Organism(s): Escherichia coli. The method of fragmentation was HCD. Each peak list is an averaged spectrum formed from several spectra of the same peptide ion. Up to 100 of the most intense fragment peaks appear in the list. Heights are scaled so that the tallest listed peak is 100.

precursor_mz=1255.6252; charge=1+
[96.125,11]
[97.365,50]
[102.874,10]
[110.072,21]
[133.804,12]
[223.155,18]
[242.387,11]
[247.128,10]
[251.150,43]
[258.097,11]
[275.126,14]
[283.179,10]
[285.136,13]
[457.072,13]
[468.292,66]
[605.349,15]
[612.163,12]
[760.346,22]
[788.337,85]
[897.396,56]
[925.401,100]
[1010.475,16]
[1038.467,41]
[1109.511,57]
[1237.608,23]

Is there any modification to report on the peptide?
No modification to report.

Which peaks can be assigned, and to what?
  110.072 immonium H
  223.155 int HL-CO
  247.128 int HH-CO
  251.150 int HL
  275.126 int HH
  285.136 int FH
  468.292 y4
  605.349 y5
  760.346 a7
  788.337 b7
  897.396 a8
  925.401 b8
  1010.475 a9
  1038.467 b9
  1109.511 b10
  1237.608 precursor-H2O

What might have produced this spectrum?
MGSEVFHHLAK (near certain, 99%)

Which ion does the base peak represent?
The ion observed at m/z 925.401 is b8. It represents the first 8 residues (MGSEVFHH), charge 1+.

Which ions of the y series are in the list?
y4 and y5.

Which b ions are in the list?
b7, b8, b9 and b10.

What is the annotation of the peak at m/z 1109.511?
The peak at m/z 1109.511 belongs to b10, i.e. the first 10 residues (MGSEVFHHLA), charge 1+.